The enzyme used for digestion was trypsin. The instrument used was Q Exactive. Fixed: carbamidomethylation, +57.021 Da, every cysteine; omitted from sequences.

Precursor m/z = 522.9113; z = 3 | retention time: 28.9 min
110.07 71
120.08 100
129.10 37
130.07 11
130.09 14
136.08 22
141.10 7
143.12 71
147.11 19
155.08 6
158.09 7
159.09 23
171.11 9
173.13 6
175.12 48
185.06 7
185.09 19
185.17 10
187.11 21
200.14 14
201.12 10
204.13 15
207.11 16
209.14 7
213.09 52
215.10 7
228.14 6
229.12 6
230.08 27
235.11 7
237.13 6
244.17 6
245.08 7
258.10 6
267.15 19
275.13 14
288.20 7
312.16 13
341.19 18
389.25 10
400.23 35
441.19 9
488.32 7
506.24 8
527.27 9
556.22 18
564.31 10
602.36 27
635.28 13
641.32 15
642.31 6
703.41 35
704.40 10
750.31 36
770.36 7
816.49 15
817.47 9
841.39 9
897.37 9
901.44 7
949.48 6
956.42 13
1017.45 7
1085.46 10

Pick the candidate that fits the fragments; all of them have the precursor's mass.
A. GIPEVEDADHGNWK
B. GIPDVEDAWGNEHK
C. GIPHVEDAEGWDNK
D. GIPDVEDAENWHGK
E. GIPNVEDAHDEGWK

(D)
In terms of matched b and y ions, the counts are 3 for A, 7 for B, 2 for C, 10 for D and 2 for E.

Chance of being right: 99%
Labelled peaks:
immonium H: 110.07
y1-H2O: 129.10
y1-NH3: 130.09
a2: 143.12
y1: 147.11
immonium W: 159.09
b2: 171.11
y2-NH3: 187.11
y2: 204.13
internal PDV: 312.16
y3: 341.19
y4: 527.27
internal PDVED: 556.22
y5: 641.32
y6: 770.36
y7: 841.39
y8: 956.42
y9: 1085.46